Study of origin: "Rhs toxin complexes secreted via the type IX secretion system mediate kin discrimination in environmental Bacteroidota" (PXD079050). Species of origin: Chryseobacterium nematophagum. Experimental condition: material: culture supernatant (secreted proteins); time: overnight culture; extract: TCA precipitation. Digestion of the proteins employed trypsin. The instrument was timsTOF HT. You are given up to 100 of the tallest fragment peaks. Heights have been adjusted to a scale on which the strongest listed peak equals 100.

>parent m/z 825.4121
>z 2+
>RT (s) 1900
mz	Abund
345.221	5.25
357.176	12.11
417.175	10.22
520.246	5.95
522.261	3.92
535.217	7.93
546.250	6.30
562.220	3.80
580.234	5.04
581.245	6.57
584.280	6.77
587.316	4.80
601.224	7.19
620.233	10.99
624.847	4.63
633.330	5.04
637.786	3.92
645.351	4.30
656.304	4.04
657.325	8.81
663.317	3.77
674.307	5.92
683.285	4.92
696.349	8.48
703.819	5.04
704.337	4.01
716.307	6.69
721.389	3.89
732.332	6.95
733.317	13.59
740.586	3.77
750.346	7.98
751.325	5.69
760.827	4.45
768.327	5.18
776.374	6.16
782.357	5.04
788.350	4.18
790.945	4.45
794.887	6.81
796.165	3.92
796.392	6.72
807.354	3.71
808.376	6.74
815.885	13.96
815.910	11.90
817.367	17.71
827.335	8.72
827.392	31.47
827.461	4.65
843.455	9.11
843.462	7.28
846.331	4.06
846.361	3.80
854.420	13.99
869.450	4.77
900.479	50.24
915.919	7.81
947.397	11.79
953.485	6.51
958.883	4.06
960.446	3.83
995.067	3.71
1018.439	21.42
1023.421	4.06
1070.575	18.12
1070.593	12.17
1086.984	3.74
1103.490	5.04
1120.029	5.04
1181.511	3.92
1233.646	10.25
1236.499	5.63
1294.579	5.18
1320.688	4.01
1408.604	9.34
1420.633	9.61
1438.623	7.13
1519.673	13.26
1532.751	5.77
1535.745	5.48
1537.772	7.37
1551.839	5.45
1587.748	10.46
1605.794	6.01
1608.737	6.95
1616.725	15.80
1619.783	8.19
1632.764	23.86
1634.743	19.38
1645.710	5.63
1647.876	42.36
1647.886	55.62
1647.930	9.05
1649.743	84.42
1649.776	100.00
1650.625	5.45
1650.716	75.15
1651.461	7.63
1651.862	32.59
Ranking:
  SAGNSYGIGPTSNSLPK, probability 90%
Modified residues: none
Chemical formula: C70H112N20O26
Theoretical neutral mass: 1648.8057 Da
Precursor mass error: +2.4 ppm
Bond coverage: 6 of 16
Protein match: T9SS C-terminal target domain-containing protein (D1632_13500, A0A3M7L785)
Taxon: Chryseobacterium nematophagum
Residues whose order the peaks leave open: S1-N4, G7-I8, P10-T11, S12-K17
Peak identities: y(9) (900.48); b(8)-17 (733.32); y(11) (1070.59); b(7)-17 (620.23); y(12) (1233.65); b(5) (417.18); y(8) (843.46); b(8) (750.35); b(8)-18 (732.33); b(6) (580.23); y(6) (645.35); y(13) (1320.69); b(6)-18 (562.22); b(9) (807.35)
Looks chimeric with: IQDLYATYM(ox)NM(ox)QK [z=2] - b(3) (357.18); y(5) (683.29); y(7) (947.40); y(8) (1018.44); y(10) (1294.58)